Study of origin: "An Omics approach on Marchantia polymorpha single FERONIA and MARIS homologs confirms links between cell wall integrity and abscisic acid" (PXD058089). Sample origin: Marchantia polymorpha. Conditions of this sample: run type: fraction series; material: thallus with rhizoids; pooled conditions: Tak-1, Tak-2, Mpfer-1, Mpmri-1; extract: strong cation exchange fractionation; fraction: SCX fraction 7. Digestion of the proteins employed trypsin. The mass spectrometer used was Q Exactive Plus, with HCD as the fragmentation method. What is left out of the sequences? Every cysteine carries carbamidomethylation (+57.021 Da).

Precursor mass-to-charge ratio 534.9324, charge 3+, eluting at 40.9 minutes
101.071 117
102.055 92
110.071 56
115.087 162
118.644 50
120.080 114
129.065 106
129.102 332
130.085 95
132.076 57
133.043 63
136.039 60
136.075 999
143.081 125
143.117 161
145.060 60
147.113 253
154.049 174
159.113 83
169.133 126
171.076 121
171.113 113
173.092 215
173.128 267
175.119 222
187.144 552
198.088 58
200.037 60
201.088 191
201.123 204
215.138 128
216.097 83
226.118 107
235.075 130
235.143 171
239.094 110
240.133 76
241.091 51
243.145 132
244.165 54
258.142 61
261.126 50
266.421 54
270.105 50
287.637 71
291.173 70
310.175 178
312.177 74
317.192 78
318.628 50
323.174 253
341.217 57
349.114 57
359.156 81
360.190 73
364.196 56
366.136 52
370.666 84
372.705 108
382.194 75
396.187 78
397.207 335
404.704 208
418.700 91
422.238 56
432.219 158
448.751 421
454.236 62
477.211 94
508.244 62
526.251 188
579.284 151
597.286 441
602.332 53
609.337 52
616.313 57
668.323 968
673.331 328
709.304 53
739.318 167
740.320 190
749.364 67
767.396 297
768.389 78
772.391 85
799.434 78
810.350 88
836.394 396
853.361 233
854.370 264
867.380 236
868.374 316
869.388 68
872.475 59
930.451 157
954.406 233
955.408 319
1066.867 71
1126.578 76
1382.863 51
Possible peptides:
  SM[Oxidation]NKPVYVAAESYK | secure
PTMs: oxidation on M2 | Formula: C71H111N17O23S | Calculated mass: 1601.7759 Da | Share of listed intensity explained: 40% | Bond coverage: 12 of 13 | Observed mass: 1601.775 Da | Residues whose order the peaks leave open: S1-M2
Fragment matches: E immonium 102.055 | y1-H2O 129.102 | y1-NH3 130.085 | Y immonium 136.075 | y1 147.113 | b2-CH4SO 171.076 | b2 235.075 | b5++ 287.637 | y2 310.175 | b3 349.114 | int. AAES 359.156 | int. PVY 360.190 | y3 397.207 | b7++ 418.700 | b4 477.211 | y4-H2O 508.244 | y4 526.251 | y5 597.286 | b6-CH4SO 609.337 | y6 668.323 | b6 673.331 | y13-H2O++ 749.364 | y7 767.396 | b7-CH4SO 772.391 | b7 836.394 | y8 930.451 | y10 1126.578